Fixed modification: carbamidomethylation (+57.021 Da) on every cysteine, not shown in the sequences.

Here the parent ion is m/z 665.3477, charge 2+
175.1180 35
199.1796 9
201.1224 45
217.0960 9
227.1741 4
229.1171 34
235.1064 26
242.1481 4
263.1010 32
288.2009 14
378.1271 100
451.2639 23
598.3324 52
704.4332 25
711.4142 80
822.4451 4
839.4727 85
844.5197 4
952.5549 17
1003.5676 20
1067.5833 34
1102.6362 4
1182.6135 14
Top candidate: FDDLQLFYLR, very high
PTMs: none
Molecular formula: C64H92N14O17
Precursor error: +3.3 ppm
Neutral mass: 1328.681 Da
Stretches of unproven order: none
Fragment assignments:
175.1180,y1
288.2009,y2
451.2639,y3
598.3324,y4
711.4142,y5
839.4727,y6
952.5549,y7
1067.5833,y8
1182.6135,y9
263.1010,b2
378.1271,b3
822.4451,y6-NH3
235.1064,a2
201.1224,internal DL-CO
229.1171,internal DL
242.1481,internal LQ

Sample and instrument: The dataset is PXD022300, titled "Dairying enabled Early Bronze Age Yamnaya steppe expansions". Ancient dental calculus from individuals of the western Eurasian steppe, from the Eneolithic to the Late Bronze Age, was analysed by shotgun palaeoproteomics. The aim was to detect dietary milk proteins and their animal source, and to test whether dairying began at the start of the Early Bronze Age. Each run is one individual's calculus extract. The sample: organism: Homo sapiens; material: dental calculus (ancient). Proteins were cut into peptides with trypsin. The spectra were recorded on Q Exactive HF.